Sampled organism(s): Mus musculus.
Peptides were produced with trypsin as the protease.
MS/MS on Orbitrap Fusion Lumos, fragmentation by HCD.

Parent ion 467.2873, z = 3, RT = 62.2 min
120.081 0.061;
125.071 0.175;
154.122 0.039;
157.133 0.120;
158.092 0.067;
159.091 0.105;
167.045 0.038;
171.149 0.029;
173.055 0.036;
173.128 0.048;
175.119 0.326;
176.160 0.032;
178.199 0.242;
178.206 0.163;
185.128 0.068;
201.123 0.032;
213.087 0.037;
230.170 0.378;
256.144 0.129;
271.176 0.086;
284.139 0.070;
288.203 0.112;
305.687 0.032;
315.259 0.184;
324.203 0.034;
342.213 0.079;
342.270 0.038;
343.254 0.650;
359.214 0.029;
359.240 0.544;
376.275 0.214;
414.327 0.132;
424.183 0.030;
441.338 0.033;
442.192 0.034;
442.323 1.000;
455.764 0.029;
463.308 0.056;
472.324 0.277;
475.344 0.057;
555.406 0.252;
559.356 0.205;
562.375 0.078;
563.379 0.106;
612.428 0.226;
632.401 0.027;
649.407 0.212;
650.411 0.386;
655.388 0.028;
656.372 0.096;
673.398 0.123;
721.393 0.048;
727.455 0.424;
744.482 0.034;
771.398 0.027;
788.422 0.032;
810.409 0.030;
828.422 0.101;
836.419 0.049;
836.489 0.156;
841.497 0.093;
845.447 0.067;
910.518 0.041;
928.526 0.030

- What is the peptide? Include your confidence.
  (+229.16)-LVLGDNSLAIR, 99%

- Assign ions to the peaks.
  b(2) (442.323) | b(1) (343.254) | y(3) (359.240) | b(5) (727.455) | intact tag (230.170) | y(1) (175.119) | y(4) (472.324) | b(3) (555.406) | b(4) (612.428) | y(5) (559.356) | a(1) (315.259) | a(2) (414.327) | y(6) (673.398) | internal-LA-CO (157.133) | y(2) (288.203) | y(8)-NH3 (828.422) | y(6)-NH3 (656.372) | b(6) (841.497) | y(2)-NH3 (271.176) | y(3)-NH3 (342.213) | internal-LA (185.128) | y(1)-NH3 (158.092) | y(8) (845.447) | internal-SL-CO (173.128) | b(7)-H2O (910.518) | internal-GD (173.055) | y(7) (788.422) | internal-SL (201.123) | b(7) (928.526) | y(6)-H2O (655.388) | y(7)-NH3 (771.398)

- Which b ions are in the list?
  b1, b2, b3, b4, b5, b6 and b7.

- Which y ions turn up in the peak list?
  y1, y2, y3, y4, y5, y6, y7 and y8.

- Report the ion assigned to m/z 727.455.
  m/z 727.455 = b(5); the first 5 residues (LVLGD), charge 1+.